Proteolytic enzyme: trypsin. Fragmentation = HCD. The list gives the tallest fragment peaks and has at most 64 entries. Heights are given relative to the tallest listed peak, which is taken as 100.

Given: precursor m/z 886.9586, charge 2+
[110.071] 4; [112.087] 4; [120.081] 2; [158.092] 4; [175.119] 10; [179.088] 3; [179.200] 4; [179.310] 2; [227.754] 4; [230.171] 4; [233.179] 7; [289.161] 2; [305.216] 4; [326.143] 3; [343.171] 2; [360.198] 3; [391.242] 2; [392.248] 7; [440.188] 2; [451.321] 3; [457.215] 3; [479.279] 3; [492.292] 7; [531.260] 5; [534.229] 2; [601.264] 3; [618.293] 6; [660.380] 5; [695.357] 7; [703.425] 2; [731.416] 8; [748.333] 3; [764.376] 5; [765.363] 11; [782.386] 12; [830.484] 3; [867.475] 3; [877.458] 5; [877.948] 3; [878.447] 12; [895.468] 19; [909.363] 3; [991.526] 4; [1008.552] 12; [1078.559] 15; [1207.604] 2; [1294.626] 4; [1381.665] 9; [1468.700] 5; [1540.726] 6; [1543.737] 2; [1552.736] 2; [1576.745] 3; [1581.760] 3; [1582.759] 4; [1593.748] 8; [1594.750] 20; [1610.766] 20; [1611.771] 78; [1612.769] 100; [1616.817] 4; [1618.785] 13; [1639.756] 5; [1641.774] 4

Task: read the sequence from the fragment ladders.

The precursor has m/z 886.9586 and charge 2+, which gives a neutral mass of 1771.903 Da.

y ions in order from the C-terminus, measured from water plus a proton (19.018):
y1 175.119: +156.101 = R
y3 360.198: +185.079 = a gap that may be A + N, or G + Q (this step gives no order)
y5 531.260: +171.062 = a gap that may be G + N (this step gives no order)
y6 618.293: +87.033 = S
y7 765.363: +147.070 = F
y8 878.447: +113.084 = L/I
y9 991.526: +113.079 = L/I
y10 1078.559: +87.033 = S
y11 1207.604: +129.045 = E
y12 1294.626: +87.022 = S
y13 1381.665: +87.039 = S
Mass difference, last y ion to MH+: 391.24 = S with the terminal +304.21

Reading from the N-terminal end, the b series starts at a proton (1.007):
b1 392.248: +391.241 = S with the terminal +304.21
b2 479.279: +87.031 = S
b4 695.357: +216.078 = a gap that may be D + T, or E + S (this step gives no order)
b5 782.386: +87.029 = S
b6 895.468: +113.082 = L/I
b7 1008.552: +113.084 = L/I

Reading, N- to C-terminus: (+304.21)-SSSESLLFS[171.062 Da][185.079 Da]R (unresolved stretches are given as masses). Read L as L or I.

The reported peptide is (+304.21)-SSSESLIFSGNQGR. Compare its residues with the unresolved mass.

171.062: GN, 171.064 by calculation
185.079: QG, 185.080 by calculation
Its calculated mass is 1771.903 Da, and the precursor gives 1771.903.

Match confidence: 0.99
Ion assignments: {"y1": 175.119, "y3": 360.198, "y5": 531.260, "y6": 618.293, "y7": 765.363, "y8": 878.447, "y9": 991.526, "y10": 1078.559, "y11": 1207.604, "y12": 1294.626, "y13": 1381.665, "b1": 392.248, "b2": 479.279, "b4": 695.357, "b5": 782.386, "b6": 895.468, "b7": 1008.552, "y1-NH3": 158.092, "y3-NH3": 343.171, "y4-NH3": 457.215, "y6-NH3": 601.264, "y7-NH3": 748.333, "b5-H2O": 764.376, "b6-H2O": 877.458, "b13-NH3": 1581.760, "a6": 867.475, "prec-H2O²⁺": 877.948, "imm R-NH3": 112.087, "imm F": 120.081, "whole tag": 305.216, "b13-NH3 M+1": 1582.759}